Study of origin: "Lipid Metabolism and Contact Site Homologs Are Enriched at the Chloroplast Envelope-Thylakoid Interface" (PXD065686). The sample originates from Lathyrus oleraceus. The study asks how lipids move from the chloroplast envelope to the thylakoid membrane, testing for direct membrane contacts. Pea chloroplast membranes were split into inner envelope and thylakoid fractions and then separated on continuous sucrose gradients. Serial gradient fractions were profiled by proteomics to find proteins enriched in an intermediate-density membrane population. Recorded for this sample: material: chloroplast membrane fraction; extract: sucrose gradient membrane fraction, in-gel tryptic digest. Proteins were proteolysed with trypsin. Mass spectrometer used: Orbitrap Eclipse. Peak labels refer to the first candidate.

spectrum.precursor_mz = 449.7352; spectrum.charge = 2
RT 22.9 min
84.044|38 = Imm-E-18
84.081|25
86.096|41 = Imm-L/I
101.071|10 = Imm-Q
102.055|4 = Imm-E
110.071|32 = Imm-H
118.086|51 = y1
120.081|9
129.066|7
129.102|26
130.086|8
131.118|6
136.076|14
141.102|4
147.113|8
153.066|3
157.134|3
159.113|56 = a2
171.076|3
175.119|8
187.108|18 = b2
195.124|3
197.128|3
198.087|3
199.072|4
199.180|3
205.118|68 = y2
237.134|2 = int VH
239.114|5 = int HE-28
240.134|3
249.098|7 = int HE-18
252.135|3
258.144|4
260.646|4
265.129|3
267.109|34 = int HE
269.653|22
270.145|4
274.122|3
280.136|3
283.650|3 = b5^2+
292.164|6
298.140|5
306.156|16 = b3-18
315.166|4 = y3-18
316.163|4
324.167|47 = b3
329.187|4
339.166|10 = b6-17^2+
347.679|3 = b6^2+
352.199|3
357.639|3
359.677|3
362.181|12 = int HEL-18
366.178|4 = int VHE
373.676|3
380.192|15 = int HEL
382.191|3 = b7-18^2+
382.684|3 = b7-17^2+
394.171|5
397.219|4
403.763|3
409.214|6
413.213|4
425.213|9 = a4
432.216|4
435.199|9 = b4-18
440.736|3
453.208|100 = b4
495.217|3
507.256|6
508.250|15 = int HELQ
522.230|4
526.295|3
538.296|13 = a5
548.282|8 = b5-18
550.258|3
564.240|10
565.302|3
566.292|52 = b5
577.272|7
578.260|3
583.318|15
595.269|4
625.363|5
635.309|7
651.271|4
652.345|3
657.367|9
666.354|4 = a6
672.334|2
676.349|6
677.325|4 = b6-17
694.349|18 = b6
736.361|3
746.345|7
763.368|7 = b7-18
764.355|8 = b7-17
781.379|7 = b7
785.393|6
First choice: SVHELQSV [near certain, 99%]
Calculated monoisotopic mass: 897.4556 Da; Precursor mass error: +0.3 ppm; Share of listed intensity explained: 67%; Cleavages seen: 6 of 7; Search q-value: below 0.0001; From protein: Carbamoyl phosphate synthase small chain, chloroplastic (KIW84_052040, A0A9D4WP14); Residues: 424-431; Order not shown by the fragments: S1-V2